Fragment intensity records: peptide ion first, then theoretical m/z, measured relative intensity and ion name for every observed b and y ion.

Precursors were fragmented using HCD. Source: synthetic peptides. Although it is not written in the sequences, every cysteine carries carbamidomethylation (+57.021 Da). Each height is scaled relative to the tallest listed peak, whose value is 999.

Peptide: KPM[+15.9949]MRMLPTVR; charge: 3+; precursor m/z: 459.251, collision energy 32
624.325,999 y10(2+)
472.288,189 y4
175.119,170 y1
575.798,96 y9(2+)
502.281,69 y8(2+)
716.412,39 y6
236.648,39 y4(2+)
585.372,30 y5
375.235,22 y3
452.732,17 b7(2+)
330.670,16 b5(2+)
551.782,13 b9(2+)
226.155,13 b2
274.187,12 y2
436.760,11 y7(2+)
601.316,8 b10(2+)
501.258,6 b8(2+)
504.231,6 b4
396.190,5 b6(2+)
904.457,4 b7

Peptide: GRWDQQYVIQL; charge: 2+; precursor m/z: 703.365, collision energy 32
1033.485,999 b8
1146.569,619 b9
934.417,553 b7
467.712,282 b7(2+)
260.160,263 y2
771.353,258 b6
515.236,146 b4
386.180,103 b6(2+)
517.246,98 b8(2+)
132.102,84 y1
373.245,75 y3
643.295,65 b5
214.130,63 b2
1274.628,54 b10

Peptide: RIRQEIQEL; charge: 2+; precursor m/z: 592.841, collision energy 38
342.201,999 b5(2+)
462.772,529 b7(2+)
132.102,354 y1
527.294,346 b8(2+)
398.743,231 b6(2+)
915.489,166 y7
426.294,141 b3
1028.573,114 y8
796.479,108 b6
270.192,90 b2

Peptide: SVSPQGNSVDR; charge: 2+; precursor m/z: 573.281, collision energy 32
436.715,999 y8(2+)
872.422,486 y8
647.311,448 y6
480.231,415 y9(2+)
959.454,350 y9
187.108,277 b2
775.369,229 y7
175.119,106 y1
274.140,103 b3
388.188,54 y7(2+)
590.289,53 y5
476.246,41 y4
290.146,38 y2
389.214,23 y3
757.348,8 b8

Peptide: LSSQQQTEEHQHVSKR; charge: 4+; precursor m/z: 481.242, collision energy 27
625.815,999 y10(2+)
574.615,894 y14(3+)
603.626,880 y15(3+)
753.874,566 y12(2+)
575.292,516 y9(2+)
510.770,459 y8(2+)
201.123,403 b2
689.845,305 y11(2+)
390.246,295 y3
502.918,231 y12(3+)